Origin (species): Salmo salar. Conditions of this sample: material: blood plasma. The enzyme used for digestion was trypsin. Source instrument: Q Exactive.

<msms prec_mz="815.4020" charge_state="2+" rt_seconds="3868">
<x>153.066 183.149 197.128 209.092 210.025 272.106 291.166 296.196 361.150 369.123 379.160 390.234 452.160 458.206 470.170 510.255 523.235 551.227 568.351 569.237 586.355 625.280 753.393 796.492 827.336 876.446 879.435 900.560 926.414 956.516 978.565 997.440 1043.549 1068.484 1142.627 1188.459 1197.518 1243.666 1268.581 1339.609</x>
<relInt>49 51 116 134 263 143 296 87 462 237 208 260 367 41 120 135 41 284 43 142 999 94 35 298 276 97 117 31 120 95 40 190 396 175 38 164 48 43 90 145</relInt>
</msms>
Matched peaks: internal PV at 197.128, b2-H2O at 209.092, y3 at 291.166, internal PVV at 296.196, internal C(cam)TV at 361.150, b3-H2O at 369.123, y4 at 390.234, internal PC(cam)TV at 458.206, b4-H2O at 470.170, y6-H2O at 568.351, b5-H2O at 569.237, y6 at 586.355, y8 at 796.492, y9 at 956.516, y10 at 1043.549, y11 at 1142.627, y12 at 1243.666
Possible peptides:
- EPC(cam)TVSC(cam)PIPVVSGK (99%)
Mods: carbamidomethylation on C3 and carbamidomethylation on C7
Chemical formula: C69H116N18O23S2
Share of listed intensity explained: 55%
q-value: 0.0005
Protein match: Fibrinogen beta chain (LOC106578170, A0A1S3NAJ7)
Residues: 221-235
Stretches of unproven order: E1-C3, P8-I9, P10-V11, S13-K15
Apparently also in the isolation window: MC(cam)AAEAAVSDDSFEK (2+, m/z 815.84): y4 at 510.255, y5 at 625.280, y7 at 827.336, y8 at 926.414, y9 at 997.440, y10 at 1068.484, y11 at 1197.518